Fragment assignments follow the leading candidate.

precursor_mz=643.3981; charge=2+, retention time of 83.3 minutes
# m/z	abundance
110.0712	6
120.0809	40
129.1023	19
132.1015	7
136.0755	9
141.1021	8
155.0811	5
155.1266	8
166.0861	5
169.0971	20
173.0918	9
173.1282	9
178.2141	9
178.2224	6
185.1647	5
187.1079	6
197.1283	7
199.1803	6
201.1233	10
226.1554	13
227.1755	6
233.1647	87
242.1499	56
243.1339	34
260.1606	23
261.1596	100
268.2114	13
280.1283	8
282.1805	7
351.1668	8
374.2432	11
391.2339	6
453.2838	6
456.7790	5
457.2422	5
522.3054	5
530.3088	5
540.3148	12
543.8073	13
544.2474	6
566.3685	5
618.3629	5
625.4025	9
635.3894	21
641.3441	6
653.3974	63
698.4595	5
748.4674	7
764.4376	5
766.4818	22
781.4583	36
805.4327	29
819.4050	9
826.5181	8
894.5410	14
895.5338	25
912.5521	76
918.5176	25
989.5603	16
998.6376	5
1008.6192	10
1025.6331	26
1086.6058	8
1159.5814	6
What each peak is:
- y1, 132.1015
- y2, 260.1606
- y8, 912.5521
- y8^2, 456.7790
- y9, 1025.6331
- b2, 261.1596
- b3, 374.2432
- b6, 698.4595
- b7, 826.5181
- y2-H2O, 242.1499
- y2-NH3, 243.1339
- y8-H2O, 894.5410
- b4-H2O, 453.2838
- b8-H2O, 895.5338
- b9-H2O, 1008.6192
- a2, 233.1647
- int(SI-CO), 173.1282
- int(LL-CO), 199.1803
- int(SI), 201.1233
- int(PK), 226.1554
- int(LL), 227.1755
- int(QSIQ), 457.2422
- int(PKVQS), 540.3148
- int(PKVQSI), 653.3974
- Imm-F, 120.0809
Peptide: FLLPKVQSIQL, 99%
PTMs: none
Molecular formula: C62H104N14O15
Calculated monoisotopic mass: 1284.7806 Da
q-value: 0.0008
Precursor neutral mass: 1284.782 Da

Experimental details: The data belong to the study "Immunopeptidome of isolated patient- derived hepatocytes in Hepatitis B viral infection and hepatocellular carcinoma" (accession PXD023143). Sample origin: Homo sapiens. Sample preparation did not include digestion with a protease. Which instrument and fragmentation? Orbitrap Fusion Lumos and HCD.